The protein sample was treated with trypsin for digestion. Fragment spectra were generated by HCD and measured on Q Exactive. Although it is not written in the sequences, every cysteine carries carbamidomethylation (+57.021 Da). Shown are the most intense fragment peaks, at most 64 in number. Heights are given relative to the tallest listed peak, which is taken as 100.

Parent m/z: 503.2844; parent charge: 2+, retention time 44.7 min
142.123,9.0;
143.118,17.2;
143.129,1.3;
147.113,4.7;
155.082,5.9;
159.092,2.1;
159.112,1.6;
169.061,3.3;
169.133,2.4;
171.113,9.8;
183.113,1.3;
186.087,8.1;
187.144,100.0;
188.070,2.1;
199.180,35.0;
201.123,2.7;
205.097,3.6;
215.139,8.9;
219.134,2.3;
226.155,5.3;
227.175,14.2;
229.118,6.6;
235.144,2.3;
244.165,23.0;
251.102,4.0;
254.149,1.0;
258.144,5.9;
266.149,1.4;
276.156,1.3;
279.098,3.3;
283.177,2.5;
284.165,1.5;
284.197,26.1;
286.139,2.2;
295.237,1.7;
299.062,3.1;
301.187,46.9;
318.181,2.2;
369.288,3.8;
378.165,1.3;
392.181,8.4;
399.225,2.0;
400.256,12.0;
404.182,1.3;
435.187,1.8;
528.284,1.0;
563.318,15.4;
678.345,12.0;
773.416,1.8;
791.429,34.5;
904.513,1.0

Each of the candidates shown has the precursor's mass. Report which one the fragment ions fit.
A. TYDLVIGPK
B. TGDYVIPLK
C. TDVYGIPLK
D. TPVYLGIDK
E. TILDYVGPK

Chosen: E (TILDYVGPK). Matching the b and y ions to the spectrum gives 4 for A, 2 for B, 2 for C, 2 for D and 9 for E.

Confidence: 99%
Assignments: {"y_1": 147.113, "int. GP": 155.082, "a_2": 187.144, "int. IL-CO": 199.180, "int. LD-CO": 201.123, "b_2": 215.139, "y_2-H2O": 226.155, "int. IL": 227.175, "int. LD": 229.118, "y_2": 244.165, "int. DY-CO": 251.102, "int. VGP": 254.149, "int. DY": 279.098, "y_3-H2O": 283.177, "y_3": 301.187, "int. DYV": 378.165, "int. LDY": 392.181, "y_4": 400.256, "int. DYVG": 435.187, "y_5": 563.318, "y_6": 678.345, "y_7-H2O": 773.416, "y_7": 791.429, "y_8": 904.513}